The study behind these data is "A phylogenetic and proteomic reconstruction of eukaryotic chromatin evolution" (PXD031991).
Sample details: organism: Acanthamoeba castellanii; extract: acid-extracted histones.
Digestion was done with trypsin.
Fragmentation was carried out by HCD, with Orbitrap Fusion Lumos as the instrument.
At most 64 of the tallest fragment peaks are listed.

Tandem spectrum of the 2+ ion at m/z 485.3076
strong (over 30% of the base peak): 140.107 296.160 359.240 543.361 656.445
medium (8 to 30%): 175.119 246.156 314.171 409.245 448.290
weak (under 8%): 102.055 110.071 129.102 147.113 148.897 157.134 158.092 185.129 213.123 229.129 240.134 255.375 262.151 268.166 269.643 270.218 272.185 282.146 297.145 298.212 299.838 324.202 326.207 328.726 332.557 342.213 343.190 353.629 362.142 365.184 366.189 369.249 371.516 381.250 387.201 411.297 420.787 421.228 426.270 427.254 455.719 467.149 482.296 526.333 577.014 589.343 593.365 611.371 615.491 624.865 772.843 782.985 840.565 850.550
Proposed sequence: EK[+56.0262]IK[+56.0262]LAR
Confidence in the match: very likely, 90%
Next best: none close
Modified residues: propionylation on K2 and propionylation on K4 | Theoretical neutral mass: 968.6019 Da | Precursor mass error: -1.3 ppm | Intensity explained: 74% | Neutral mass: 968.601 Da
Marked peaks: 175.12 (y1 +R) | 246.16 (y2 +A) | 359.24 (y3 +L) | 543.36 (y4 +K[+56.0262]) | 272.19 (y4 2+) | 656.45 (y5 +I) | 328.73 (y5 2+) | 840.57 (y6 +K[+56.0262]) | 420.79 (y6 2+) | 314.17 (b2 +EK[+56.0262]) | 427.25 (b3 +I) | 611.37 (b4 +K[+56.0262]) | 158.09 (y1-NH3) | 229.13 (y2-NH3) | 342.21 (y3-NH3) | 526.33 (y4-NH3) | 296.16 (b2-H2O) | 297.15 (b2-NH3) | 409.25 (b3-H2O) | 593.37 (b4-H2O) | 102.06 (a1) | 157.13 (internal LA-CO) | 185.13 (internal LA) | 270.22 (internal K[+56.0262]I-CO) | 298.21 (internal K[+56.0262]I) | 369.25 (internal K[+56.0262]LA) | 411.30 (internal IK[+56.0262]L)